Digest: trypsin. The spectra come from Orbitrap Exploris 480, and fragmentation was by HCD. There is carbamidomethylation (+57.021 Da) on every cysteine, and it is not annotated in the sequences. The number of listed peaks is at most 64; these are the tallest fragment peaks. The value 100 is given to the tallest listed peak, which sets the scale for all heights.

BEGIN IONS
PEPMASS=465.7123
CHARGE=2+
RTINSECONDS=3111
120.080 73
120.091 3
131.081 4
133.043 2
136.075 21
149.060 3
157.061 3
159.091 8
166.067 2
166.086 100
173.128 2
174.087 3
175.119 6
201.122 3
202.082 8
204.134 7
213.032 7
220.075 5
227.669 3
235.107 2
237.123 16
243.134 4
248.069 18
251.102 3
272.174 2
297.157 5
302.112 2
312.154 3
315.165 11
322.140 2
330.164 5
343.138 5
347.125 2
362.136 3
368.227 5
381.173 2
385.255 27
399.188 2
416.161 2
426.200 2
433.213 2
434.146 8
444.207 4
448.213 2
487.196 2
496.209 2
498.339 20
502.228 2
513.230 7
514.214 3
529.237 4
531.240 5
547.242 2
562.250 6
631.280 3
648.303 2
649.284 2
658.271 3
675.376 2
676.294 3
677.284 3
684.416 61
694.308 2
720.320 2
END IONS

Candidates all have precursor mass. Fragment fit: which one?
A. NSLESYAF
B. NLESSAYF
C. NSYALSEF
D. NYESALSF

A: NSLESYAF. The b and y ion matches total 7 for A, 3 for B, 2 for C and 1 for D.

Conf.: confident, 99%
Peaks accounted for:
166.086  y1
237.123  y2
202.082  b2
315.165  b3
444.207  b4
531.240  b5
694.308  b6
297.157  b3-H2O
426.200  b4-H2O
513.230  b5-H2O
514.214  b5-NH3
676.294  b6-H2O
174.087  a2
173.128  int(SL-CO)
201.122  int(SL)
235.107  int(YA)
243.134  int(LE)
251.102  int(SY)
312.154  int(SLE-H2O)
322.140  int(SYA)
330.164  int(SLE)
120.080  F immonium
136.075  Y immonium